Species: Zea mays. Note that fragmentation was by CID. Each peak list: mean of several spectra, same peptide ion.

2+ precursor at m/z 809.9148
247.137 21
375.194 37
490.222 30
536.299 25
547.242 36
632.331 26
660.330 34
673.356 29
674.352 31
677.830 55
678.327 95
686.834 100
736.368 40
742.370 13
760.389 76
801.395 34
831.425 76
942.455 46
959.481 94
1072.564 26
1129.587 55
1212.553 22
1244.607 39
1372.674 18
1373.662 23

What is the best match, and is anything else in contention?
FVQDGIQASHEFLK
Confidence: 0.99

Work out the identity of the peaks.
  247.137 b2
  375.194 b3
  490.222 b4
  536.299 y4
  547.242 b5
  632.331 a6
  660.330 b6
  673.356 y5
  677.830 y12-H2O²⁺
  678.327 y12-NH3²⁺
  686.834 y12²⁺
  736.368 y13²⁺
  742.370 y6-H2O
  760.389 y6
  801.395 precursor-NH3²⁺
  831.425 y7
  942.455 y8-NH3
  959.481 y8
  1072.564 y9
  1129.587 y10
  1212.553 b11
  1244.607 y11
  1372.674 y12
  1373.662 y12 M+1

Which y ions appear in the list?
y4, y5, y6, y7, y8, y9, y10, y11, y12 and y13.

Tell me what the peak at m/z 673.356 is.
The peak at m/z 673.356 is the ion y5, which here means the last 5 residues (HEFLK), charge 1+.